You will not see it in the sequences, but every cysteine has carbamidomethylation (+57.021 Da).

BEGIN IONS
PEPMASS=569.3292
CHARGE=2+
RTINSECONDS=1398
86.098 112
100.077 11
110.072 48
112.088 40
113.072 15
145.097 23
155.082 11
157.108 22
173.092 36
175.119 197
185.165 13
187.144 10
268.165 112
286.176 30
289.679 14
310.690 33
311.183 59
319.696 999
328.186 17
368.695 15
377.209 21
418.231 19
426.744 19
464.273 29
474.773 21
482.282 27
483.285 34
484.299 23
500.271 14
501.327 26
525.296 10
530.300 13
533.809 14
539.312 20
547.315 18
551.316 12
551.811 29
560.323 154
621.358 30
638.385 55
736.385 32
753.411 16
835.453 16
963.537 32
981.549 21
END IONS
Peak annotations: imm. L/I 86.098 | imm. H 110.072 | imm. R-NH3 112.088 | a(2) 145.097 | b(2)-H2O 155.082 | y(1)-H2O 157.108 | b(2) 173.092 | y(1) 175.119 | b(3)-H2O 268.165 | b(3) 286.176 | y(5)-NH3(2+) 311.183 | y(5)(2+) 319.696 | internal LVD 328.186 | y(6)-NH3(2+) 368.695 | y(6)(2+) 377.209 | y(7)-NH3(2+) 418.231 | y(7)(2+) 426.744 | internal HGIR 464.273 | y(8)-NH3(2+) 474.773 | y(8)(2+) 483.285 | y(4)-NH3 484.299 | b(5) 500.271 | y(4) 501.327 | y(9)-NH3(2+) 525.296 | y(9)(2+) 533.809 | prec-H2O(2+) 560.323 | y(5)-NH3 621.358 | y(5) 638.385 | y(6)-NH3 736.385 | y(6) 753.411 | y(7)-NH3 835.453 | b(9) 963.537
Peptide candidates:
- ATLVDHGIRR (confidence 99%)
Mods: none
Molecular formula: C48H84N18O14
Theoretical neutral mass: 1136.6414 Da
Cleavages seen: 7 of 9
Source protein: Acetyl-CoA carboxylase 1 (ACACA, Q13085)
Observed mass: 1136.644 Da

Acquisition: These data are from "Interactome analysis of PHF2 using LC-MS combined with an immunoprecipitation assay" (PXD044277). Organism: Homo sapiens. Protein cleavage by trypsin. The spectra come from Q Exactive, and fragmentation was by HCD.